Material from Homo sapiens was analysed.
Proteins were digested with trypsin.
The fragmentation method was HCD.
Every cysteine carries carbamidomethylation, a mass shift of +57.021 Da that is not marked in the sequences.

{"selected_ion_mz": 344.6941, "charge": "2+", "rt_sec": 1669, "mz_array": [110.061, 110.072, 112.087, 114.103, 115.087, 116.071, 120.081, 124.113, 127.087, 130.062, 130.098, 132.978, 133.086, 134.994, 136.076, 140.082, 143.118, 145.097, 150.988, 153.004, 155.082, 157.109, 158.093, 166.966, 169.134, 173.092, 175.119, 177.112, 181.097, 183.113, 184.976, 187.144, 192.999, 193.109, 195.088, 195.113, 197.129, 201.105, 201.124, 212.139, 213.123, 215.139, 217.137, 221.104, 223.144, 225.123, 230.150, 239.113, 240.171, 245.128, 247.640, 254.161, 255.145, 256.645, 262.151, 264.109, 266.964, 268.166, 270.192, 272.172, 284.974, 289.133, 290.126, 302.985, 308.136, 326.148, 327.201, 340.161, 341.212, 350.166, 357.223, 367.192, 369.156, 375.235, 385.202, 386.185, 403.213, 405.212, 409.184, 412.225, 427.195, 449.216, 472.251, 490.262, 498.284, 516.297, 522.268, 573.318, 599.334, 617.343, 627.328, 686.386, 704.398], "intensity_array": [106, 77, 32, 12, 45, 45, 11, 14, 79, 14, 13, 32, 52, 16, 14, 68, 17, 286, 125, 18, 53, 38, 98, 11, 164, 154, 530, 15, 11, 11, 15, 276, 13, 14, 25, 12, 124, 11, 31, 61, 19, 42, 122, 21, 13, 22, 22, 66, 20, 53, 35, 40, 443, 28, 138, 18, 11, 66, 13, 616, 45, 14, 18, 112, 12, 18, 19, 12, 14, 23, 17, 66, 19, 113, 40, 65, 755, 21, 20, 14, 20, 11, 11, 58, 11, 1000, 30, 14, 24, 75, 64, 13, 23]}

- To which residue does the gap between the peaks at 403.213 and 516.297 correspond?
  Subtraction gives 113.084, which matches the residue mass of leucine or isoleucine (L/I) (113.084).

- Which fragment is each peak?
  175.119 = y_1, 272.172 = y_2, 403.213 = y_3, 516.297 = y_4, 617.343 = y_5, 173.092 = b_2, 157.109 = y_1-H2O, 158.093 = y_1-NH3, 254.161 = y_2-H2O, 255.145 = y_2-NH3, 385.202 = y_3-H2O, 386.185 = y_3-NH3, 498.284 = y_4-H2O, 599.334 = y_5-H2O, 155.082 = b_2-H2O, 268.166 = b_3-H2O, 145.097 = a_2, 187.144 = int TI-CO, 197.129 = int TI-H2O, 215.139 = int TI, 112.087 = Imm-R-NH3

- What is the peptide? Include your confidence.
  ATIMPR
Reliability: firm, 99%

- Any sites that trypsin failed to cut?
  Missed sites: 0.

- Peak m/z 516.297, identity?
  The peak at m/z 516.297 belongs to y_4, i.e. the last 4 residues (IMPR), charge 1+.